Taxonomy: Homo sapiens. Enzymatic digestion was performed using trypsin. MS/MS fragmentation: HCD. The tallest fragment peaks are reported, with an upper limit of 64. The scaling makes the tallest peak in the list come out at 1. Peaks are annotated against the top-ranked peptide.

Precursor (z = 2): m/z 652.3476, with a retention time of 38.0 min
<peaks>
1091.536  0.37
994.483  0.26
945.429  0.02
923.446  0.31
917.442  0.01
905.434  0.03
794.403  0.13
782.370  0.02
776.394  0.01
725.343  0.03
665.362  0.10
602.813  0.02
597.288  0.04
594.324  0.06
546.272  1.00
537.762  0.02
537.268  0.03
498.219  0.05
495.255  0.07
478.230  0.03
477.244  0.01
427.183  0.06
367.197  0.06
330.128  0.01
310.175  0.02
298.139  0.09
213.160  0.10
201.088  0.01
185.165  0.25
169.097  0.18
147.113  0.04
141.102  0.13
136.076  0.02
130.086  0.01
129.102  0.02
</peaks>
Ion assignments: y1 147.113, y2 310.175, y3 367.197, y4 495.255, y5 594.324, y6 665.362, y7 794.403, y8 923.446, y9 994.483, y10 1091.536, y10²⁺ 546.272, y11²⁺ 602.813, b2 213.160, y1-H2O 129.102, y1-NH3 130.086, y4-H2O 477.244, y4-NH3 478.230, y7-H2O 776.394, y8-H2O 905.434, y10-H2O²⁺ 537.268, y10-NH3²⁺ 537.762, a2 185.165, int(PA-CO) 141.102, int(PA) 169.097, int(AE) 201.088, int(PAE) 298.139, int(AEE) 330.128, int(PAEE) 427.183, int(PAEEA) 498.219, int(PAEEAV) 597.288, Imm-Y 136.076
Peptide call: VLPAEEAVQGYK
Chance of being right: 99%
Lower-ranked matches: none found
Chemical formula: C59H94N14O19
Error: -1.0 ppm
Backbone bonds with an ion: 11 of 11
Protein: E3 ubiquitin-protein ligase TRIM17 (TRIM17, Q9Y577)
Organism: Homo sapiens
Observed mass: 1302.681 Da
Order taken from the database: none